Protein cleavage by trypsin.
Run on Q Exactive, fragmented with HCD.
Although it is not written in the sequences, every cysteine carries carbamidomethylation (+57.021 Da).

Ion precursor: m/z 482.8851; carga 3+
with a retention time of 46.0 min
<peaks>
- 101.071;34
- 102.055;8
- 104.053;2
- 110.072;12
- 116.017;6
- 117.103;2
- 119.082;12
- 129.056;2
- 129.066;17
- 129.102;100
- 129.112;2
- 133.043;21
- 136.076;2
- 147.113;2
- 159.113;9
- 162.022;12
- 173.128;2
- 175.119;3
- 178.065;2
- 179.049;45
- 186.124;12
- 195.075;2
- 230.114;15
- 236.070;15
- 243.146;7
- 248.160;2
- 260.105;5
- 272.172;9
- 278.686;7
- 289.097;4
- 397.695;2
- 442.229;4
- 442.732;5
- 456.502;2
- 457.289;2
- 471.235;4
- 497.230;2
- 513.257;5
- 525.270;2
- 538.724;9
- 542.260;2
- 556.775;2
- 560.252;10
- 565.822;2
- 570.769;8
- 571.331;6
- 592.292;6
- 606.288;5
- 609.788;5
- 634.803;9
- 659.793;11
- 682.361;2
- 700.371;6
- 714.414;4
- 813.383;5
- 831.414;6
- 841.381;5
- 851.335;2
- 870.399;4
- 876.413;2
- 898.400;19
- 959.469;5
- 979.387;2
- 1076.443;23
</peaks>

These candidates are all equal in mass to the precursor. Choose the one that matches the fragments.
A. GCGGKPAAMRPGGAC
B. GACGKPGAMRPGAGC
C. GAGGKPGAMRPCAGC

C; GAGGKPGAMRPCAGC. Matched fragment ions of the b and y series: 4 for A, 9 for B and 13 for C.

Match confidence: 0.99
Peak annotations: 179.05: y1, 236.07: y2, 851.34: y7, 979.39: y9, 1076.44: y10, 538.72: y10++, 659.79: y13++, 129.07: b2, 525.27: b7, 442.23: b10++, 570.77: b12++, 606.29: b13++, 634.80: b14++, 289.10: y3-H2O, 101.07: a2, 243.15: int GGK, 260.11: int GAM, 513.26: int PGAMR, 104.05: imm M, 129.11: imm R, 133.04: imm C(cam)